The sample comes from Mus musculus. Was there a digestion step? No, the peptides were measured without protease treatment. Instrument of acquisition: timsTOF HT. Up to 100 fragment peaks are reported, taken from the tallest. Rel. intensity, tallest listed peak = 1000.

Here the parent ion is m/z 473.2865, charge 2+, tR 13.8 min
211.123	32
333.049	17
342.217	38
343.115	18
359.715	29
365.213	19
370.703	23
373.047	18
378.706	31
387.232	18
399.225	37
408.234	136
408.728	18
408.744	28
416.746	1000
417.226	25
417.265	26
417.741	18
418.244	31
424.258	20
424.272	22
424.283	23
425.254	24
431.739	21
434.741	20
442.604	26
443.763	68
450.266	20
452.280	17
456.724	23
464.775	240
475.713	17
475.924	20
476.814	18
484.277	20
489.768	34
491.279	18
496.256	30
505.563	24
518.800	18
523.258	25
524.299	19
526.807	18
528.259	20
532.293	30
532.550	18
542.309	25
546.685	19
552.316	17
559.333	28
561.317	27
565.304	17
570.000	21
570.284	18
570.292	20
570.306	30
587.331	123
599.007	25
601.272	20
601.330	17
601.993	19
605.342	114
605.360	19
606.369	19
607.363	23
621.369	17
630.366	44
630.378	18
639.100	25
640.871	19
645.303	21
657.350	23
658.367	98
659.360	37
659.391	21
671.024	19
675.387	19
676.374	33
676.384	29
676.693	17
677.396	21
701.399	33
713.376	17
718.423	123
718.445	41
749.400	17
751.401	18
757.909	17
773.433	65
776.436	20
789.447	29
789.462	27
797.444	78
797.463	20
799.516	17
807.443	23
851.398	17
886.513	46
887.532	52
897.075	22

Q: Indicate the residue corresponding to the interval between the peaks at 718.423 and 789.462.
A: That is a gap of 71.039, so it matches alanine (A) (residue mass 71.037).

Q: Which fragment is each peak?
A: {"342.217": "y3-NH3+", "359.715": "y6++", "399.225": "b7-NH3++", "464.775": "precursor-NH3++", "559.333": "a5+", "570.306": "b5-NH3+", "587.331": "b5+", "621.369": "y5+", "658.367": "b6+", "701.399": "y6-NH3+", "718.423": "y6+", "789.462": "y7+", "797.444": "b7-NH3+"}

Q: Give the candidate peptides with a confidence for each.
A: RAPVYARI (0.99)